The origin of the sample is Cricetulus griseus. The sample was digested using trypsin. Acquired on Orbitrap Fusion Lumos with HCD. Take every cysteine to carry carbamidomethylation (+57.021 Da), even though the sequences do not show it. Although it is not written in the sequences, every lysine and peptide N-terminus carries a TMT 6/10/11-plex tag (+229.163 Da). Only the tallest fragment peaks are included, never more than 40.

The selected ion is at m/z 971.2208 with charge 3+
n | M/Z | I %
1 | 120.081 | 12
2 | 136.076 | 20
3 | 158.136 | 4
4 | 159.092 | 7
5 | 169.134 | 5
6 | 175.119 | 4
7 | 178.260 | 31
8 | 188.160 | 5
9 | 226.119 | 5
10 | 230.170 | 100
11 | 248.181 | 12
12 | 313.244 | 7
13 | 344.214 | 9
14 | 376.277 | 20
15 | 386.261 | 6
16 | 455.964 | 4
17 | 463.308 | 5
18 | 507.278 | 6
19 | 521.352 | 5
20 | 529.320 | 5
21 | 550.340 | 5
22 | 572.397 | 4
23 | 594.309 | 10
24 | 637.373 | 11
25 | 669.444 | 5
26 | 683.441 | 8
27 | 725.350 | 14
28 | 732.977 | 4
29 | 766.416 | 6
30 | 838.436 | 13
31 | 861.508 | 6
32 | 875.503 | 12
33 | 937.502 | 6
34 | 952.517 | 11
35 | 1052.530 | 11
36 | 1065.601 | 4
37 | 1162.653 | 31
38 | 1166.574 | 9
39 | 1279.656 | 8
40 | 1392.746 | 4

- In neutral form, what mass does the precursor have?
  First m/z − 1.00728, then × 3: 2910.641 Da.

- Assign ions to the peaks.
  y1 at 376.28; y2 at 463.31; y3 at 550.34; y4 at 637.37; y5 at 766.42; y7 at 952.52; y8 at 1065.60; y9 at 1162.65; b1 at 344.21; b2 at 507.28; b3 at 594.31; b4 at 725.35; b5 at 838.44; b6 at 937.50; b7 at 1052.53; b8 at 1166.57; b9 at 1279.66; b10 at 1392.75; b11^2 at 875.50; imm Y at 136.08; whole tag at 230.17

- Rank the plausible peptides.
  NYSMIVN[Deamidated]NLLKPISVESSSK
Probability correct: 0.95

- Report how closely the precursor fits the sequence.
  By calculation the m/z is 971.2188, which means an error of +2.1 ppm.

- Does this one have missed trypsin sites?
  None were missed.

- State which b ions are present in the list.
  b1, b2, b3, b4, b5, b6, b7, b8, b9, b10 and b11.